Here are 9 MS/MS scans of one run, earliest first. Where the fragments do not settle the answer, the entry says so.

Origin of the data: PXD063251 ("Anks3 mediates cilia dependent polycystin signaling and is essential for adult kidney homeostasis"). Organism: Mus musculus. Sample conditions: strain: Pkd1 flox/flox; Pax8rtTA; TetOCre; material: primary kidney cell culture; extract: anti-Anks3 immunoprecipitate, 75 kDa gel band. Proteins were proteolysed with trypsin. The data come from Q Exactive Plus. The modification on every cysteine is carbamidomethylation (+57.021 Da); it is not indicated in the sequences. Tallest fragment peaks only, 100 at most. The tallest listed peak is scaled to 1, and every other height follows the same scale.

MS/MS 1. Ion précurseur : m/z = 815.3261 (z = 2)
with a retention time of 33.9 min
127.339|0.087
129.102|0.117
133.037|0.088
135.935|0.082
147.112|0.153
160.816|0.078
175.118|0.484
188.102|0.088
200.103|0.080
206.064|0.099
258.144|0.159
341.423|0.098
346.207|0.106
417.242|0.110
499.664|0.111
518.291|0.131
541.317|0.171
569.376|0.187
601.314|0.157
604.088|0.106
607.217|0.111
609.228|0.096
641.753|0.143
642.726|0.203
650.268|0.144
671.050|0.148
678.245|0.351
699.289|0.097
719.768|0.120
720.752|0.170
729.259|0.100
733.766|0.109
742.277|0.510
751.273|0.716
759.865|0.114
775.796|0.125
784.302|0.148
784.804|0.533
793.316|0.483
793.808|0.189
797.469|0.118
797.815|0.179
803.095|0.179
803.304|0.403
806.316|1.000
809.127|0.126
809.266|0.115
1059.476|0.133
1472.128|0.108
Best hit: no peptide assigned
Neutral mass: 1628.638 Da

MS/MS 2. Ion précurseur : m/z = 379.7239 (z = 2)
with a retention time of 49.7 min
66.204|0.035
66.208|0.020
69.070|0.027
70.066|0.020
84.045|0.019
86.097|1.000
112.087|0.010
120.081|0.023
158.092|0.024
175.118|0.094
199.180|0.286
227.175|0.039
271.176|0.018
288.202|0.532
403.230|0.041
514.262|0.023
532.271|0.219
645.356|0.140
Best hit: ILENAAK
Confidence: 70%
Neutral mass: 757.433 Da
Explained peaks:
84.045	imm(E-H2O)
86.097	imm(L/I)
199.180	a_2
227.175	b_2
271.176	y_3-H2O
403.230	y_4
514.262	y_5-H2O
532.271	y_5
645.356	y_6

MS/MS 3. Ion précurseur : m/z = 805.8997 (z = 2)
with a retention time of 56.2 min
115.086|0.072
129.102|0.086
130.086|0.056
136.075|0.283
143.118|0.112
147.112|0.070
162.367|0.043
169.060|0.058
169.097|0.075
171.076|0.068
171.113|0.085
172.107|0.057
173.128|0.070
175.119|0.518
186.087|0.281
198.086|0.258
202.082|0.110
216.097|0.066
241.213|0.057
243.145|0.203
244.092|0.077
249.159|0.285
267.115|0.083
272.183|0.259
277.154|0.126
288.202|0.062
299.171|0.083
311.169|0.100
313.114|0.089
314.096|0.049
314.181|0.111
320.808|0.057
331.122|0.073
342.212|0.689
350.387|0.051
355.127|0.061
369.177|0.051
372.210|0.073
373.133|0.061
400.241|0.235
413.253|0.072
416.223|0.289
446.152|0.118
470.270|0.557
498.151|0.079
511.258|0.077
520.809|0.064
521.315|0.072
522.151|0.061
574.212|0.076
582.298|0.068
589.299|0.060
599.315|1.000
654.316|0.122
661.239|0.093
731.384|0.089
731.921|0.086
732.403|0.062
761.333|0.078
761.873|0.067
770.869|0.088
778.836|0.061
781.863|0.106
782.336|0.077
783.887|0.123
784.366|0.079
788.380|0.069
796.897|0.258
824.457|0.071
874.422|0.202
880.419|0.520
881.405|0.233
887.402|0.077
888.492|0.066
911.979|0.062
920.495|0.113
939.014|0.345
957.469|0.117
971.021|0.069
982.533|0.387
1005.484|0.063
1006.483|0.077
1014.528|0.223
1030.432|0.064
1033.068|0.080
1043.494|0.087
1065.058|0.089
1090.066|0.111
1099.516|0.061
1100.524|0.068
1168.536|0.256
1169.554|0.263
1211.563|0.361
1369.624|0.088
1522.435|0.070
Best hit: no confident match
Neutral mass: 1609.785 Da

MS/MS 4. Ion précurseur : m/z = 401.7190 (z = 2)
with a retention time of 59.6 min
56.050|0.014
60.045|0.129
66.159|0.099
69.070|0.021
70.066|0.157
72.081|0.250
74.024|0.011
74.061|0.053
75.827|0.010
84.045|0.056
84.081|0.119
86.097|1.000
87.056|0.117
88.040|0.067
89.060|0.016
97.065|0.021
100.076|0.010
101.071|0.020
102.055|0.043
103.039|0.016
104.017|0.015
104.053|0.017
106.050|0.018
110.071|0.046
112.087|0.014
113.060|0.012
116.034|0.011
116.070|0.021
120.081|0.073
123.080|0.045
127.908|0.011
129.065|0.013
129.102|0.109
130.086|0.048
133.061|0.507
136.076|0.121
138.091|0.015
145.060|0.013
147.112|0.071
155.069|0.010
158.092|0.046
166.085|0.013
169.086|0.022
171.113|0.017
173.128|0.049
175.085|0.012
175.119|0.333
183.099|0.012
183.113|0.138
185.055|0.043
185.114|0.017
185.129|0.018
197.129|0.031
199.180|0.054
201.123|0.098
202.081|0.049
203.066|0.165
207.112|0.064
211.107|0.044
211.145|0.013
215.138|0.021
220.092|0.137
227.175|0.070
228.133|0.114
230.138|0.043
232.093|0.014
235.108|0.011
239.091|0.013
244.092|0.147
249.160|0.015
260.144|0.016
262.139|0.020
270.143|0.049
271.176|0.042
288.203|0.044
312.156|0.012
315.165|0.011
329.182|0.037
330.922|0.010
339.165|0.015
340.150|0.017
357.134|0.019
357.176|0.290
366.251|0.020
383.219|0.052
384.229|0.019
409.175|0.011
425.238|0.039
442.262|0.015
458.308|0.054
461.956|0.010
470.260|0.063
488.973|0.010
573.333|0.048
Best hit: unassigned
Neutral mass: 801.423 Da

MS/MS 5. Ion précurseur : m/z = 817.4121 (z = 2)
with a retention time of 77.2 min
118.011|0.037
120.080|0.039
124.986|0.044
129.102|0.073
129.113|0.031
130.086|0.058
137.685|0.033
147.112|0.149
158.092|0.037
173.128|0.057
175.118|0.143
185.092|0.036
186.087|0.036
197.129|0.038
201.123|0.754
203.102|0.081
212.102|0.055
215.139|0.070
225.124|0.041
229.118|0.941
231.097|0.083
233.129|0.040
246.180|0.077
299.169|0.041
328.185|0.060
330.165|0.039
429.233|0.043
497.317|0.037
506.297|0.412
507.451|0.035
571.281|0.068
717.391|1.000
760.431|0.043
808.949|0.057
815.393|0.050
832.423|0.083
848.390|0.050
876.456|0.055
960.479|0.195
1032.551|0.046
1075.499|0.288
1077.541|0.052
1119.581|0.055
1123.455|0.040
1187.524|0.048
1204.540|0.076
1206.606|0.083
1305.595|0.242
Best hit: unassigned
Neutral mass: 1632.810 Da

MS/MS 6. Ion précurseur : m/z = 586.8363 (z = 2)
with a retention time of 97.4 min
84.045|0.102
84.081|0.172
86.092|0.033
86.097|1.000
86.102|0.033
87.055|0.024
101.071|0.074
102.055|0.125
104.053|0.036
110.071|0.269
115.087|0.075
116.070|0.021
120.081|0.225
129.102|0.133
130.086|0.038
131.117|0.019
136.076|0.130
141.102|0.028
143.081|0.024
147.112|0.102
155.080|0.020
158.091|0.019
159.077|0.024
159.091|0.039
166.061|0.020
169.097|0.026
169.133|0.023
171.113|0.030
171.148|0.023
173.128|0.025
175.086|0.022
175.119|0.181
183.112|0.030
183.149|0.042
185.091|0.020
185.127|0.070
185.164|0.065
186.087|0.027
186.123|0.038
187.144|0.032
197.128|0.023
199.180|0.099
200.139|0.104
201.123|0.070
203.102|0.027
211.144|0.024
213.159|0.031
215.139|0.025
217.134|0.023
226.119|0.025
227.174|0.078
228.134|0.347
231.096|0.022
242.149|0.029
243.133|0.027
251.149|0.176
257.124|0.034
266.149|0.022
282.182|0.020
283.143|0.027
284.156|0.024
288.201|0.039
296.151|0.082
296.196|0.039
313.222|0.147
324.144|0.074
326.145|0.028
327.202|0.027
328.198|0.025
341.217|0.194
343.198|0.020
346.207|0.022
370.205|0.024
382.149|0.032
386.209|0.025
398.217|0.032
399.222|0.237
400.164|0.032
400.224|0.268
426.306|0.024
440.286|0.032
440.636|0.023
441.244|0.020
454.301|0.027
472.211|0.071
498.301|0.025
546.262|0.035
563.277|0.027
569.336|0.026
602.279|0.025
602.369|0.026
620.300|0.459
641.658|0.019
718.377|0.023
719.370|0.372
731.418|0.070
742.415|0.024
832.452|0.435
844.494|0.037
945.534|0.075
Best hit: no peptide assigned
Neutral mass: 1171.658 Da

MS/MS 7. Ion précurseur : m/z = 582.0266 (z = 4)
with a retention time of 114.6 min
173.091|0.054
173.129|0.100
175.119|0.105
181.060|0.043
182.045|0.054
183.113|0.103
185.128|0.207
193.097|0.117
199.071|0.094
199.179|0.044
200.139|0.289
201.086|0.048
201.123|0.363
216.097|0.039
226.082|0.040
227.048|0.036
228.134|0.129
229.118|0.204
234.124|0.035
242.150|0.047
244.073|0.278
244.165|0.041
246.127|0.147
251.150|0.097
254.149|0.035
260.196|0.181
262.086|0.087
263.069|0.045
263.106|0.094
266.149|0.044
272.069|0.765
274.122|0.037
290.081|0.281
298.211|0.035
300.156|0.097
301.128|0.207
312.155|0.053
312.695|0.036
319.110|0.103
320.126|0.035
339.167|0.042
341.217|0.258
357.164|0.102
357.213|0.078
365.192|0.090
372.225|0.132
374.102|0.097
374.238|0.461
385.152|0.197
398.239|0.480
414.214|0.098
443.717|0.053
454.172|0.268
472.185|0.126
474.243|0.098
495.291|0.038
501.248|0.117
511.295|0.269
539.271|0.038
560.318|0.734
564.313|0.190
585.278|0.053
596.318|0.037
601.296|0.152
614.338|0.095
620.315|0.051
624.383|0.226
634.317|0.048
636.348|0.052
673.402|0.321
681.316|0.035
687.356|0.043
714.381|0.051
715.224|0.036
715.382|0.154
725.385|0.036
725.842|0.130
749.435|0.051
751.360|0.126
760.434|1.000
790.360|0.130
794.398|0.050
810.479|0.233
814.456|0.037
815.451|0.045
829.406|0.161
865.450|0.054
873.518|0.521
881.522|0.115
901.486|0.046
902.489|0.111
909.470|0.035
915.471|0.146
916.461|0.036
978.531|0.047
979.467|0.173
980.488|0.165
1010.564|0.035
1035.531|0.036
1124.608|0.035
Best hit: not identified
Neutral mass: 2324.077 Da

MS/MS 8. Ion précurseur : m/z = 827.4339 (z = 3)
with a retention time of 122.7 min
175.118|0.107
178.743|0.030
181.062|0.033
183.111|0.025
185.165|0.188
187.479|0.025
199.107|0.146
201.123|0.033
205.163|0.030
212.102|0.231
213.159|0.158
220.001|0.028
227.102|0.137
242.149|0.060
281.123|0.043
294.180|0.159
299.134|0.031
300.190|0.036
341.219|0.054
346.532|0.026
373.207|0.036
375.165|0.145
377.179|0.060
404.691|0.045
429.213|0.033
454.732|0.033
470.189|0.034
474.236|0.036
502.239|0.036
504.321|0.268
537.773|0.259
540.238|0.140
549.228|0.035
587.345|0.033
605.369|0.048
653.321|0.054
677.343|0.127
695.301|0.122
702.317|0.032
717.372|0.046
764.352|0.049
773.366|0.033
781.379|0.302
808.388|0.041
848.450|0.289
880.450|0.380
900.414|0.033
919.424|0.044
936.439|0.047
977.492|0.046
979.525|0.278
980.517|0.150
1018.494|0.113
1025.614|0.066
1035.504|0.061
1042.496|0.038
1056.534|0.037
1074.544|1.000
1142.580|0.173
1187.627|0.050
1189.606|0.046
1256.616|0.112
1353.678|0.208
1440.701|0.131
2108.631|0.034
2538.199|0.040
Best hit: none found
Neutral mass: 2479.280 Da
A peptide near this m/z would explain some peaks: VLSPNYVVQLYSDR/2 at m/z 826.94, with y_1 175.118, b_2 213.159, b_3 300.190, y_3 377.179, y_4 540.238, y_5 653.321, y_6 781.379, y_7 880.450, y_8 979.525, y_9 1142.580, y_11 1353.678

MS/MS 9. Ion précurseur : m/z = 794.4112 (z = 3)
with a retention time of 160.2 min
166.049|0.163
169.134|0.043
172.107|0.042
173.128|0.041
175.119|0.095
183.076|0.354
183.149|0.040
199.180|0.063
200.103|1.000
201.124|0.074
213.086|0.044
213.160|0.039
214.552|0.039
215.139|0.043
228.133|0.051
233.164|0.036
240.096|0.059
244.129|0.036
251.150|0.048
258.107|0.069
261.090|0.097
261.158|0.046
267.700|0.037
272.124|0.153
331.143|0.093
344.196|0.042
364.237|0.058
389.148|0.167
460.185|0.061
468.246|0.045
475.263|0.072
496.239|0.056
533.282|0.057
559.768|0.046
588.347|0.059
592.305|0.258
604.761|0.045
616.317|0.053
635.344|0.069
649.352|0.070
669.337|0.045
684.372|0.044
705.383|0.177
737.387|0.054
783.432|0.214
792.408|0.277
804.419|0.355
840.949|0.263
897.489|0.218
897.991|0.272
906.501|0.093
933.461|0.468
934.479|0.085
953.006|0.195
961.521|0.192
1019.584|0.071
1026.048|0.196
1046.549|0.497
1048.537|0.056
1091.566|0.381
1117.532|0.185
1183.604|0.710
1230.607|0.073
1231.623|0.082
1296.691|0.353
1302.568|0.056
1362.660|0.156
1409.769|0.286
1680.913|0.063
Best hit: no peptide assigned
Neutral mass: 2380.212 Da